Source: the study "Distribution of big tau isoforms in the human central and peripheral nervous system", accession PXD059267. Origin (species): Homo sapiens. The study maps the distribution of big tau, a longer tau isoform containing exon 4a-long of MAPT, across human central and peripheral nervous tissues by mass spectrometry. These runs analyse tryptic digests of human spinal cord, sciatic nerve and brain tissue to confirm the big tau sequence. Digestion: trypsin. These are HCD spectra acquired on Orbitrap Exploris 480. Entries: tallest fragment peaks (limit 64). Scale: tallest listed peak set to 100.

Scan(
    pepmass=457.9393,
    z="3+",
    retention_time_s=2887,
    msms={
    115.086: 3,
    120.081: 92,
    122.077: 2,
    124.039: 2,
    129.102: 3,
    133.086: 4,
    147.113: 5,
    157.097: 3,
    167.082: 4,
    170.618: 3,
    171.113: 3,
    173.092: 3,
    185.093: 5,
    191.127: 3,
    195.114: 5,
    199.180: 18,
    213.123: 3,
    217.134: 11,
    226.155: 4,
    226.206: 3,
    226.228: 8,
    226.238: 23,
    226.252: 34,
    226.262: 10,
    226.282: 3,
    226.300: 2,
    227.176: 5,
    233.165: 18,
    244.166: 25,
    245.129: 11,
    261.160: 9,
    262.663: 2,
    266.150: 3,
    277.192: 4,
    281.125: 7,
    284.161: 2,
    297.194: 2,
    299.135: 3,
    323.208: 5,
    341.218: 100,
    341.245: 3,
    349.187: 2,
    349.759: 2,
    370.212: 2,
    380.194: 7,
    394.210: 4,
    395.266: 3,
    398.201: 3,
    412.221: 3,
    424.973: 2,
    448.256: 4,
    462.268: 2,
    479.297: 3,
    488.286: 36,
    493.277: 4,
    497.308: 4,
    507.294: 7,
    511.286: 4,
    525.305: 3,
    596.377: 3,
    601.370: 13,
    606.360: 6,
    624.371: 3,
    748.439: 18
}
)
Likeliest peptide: LLGGPSVFIFPPK (0.35); else LLGGPSVFLFPPK (0.30); else ILGGPSVFIFPPK (0.30)
Annotated peaks for the first candidate: [(147.113, "y1"), (244.166, "y2"), (171.113, "y3(2+)"), (488.286, "y4"), (601.370, "y5"), (748.439, "y6"), (227.176, "b2"), (341.218, "b4"), (525.305, "b6"), (624.371, "b7"), (129.102, "y1-18"), (226.155, "y2-18"), (323.208, "b4-18"), (507.294, "b6-18"), (606.360, "b7-18"), (199.180, "a2"), (497.308, "a6"), (596.377, "a7"), (157.097, "internal PS-28"), (167.082, "internal PS-18"), (185.093, "internal PS"), (195.114, "internal PP"), (217.134, "internal FP-28"), (233.165, "internal FI-28"), (245.129, "internal FP"), (261.160, "internal FI"), (266.150, "internal PSV-18"), (284.161, "internal PSV"), (299.135, "internal GGPS"), (120.081, "imm F")]